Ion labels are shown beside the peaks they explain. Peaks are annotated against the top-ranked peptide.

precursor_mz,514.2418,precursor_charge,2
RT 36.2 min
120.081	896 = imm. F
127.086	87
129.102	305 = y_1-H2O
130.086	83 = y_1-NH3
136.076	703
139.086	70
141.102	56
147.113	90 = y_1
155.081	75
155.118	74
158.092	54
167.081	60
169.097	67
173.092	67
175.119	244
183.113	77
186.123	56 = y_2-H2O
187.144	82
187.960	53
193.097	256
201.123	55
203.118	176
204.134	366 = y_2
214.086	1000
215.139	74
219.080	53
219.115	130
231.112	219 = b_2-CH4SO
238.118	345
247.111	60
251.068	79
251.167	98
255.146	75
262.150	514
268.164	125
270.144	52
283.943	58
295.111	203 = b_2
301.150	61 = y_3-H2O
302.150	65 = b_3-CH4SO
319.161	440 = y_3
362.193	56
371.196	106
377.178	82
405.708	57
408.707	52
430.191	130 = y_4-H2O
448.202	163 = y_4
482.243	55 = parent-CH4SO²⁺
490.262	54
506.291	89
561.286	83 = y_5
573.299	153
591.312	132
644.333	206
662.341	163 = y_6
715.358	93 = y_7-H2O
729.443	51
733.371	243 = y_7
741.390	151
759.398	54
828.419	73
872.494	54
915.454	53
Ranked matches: {"FM[+15.9949]ATLEN[+0.9840]GK": "99%"}
Calculated monoisotopic mass: 1026.4692 Da
Bond coverage: 7 of 8
Protein match: Bifunctional aspartate kinase/homoserine dehydrogenase I (GCM10007049_22320, A0A918UQS6)
Residues: 743-751

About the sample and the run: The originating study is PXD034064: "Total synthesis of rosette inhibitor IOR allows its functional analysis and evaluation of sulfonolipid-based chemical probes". The protein sample was treated with trypsin for digestion.